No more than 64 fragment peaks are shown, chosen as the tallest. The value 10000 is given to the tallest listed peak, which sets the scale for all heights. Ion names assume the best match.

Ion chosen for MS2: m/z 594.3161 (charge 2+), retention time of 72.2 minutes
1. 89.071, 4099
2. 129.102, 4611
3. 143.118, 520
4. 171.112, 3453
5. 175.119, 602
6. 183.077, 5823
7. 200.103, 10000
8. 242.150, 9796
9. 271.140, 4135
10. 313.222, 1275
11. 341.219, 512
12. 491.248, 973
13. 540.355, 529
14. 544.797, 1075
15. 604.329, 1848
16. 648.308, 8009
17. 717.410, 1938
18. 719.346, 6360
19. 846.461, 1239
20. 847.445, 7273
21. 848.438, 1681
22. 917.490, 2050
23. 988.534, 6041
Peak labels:
- 491.248: y4
- 604.329: y5
- 717.410: y6
- 846.461: y7
- 917.490: y8
- 988.534: y9
- 200.103: b2
- 271.140: b3
- 129.102: y1-H2O
- 183.077: b2-NH3
Best candidate: AQAAEIIEQSK, 99%
Mods: none; Elemental formula: C50H86N14O19; Calculated monoisotopic mass: 1186.6194 Da; Protein's organism: Pseudomonas putida; Measured neutral mass: 1186.618 Da; Residues the ladder does not order: A1-Q2, E8-K11
Further peaks fit a co-eluting peptide: VAAVKAPGFGDR/2 at m/z 594.33, with b2 171.112, y1 175.119, b3 242.150, b4 341.219, y6 648.308, y7 719.346, y8 847.445

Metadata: This one is from Pseudomonas putida KT2440. Digestion was done with trypsin. Instrument = LTQ Orbitrap XL.